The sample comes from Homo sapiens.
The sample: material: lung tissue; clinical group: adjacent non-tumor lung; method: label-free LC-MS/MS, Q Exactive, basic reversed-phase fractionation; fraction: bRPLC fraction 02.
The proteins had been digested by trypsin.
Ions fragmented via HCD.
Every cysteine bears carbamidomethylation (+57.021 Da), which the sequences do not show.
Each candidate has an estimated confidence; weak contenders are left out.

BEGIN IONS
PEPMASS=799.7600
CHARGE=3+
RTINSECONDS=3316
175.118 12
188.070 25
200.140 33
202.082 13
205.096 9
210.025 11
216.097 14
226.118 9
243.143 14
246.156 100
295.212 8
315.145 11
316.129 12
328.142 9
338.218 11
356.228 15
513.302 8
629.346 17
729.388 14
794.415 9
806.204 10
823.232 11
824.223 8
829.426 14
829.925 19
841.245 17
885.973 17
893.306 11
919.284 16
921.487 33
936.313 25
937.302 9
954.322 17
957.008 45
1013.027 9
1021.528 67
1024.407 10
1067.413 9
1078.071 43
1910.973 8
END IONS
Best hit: (carb)-AKLEAAIAEAEERGELALKDAR
Chance of being right: 0.90
Also possible: none
Modified residues: carbamylation on the N-terminus | Molecular formula: C101H173N31O36 | Bonds covered: 10 of 21 | Source protein: Keratin, type II cytoskeletal 7 (KRT7, P08729) | Taxon: Homo sapiens | Order taken from the database: A1-K2, A8-E9, A10-E11, E12-D20
Peak identities: 246.16 (y2) | 1021.53 (y19 2+) | 957.01 (y18 2+) | 1078.07 (y20 2+) | 921.49 (y17 2+) | 829.93 (y15 2+ iso1) | 885.97 (y16 2+) | 629.35 (y11 2+) | 356.23 (b3) | 729.39 (y13 2+) | 829.43 (y15 2+) | 243.14 (b2) | 175.12 (y1) | 338.22 (b3-H2O) | 226.12 (b2-NH3)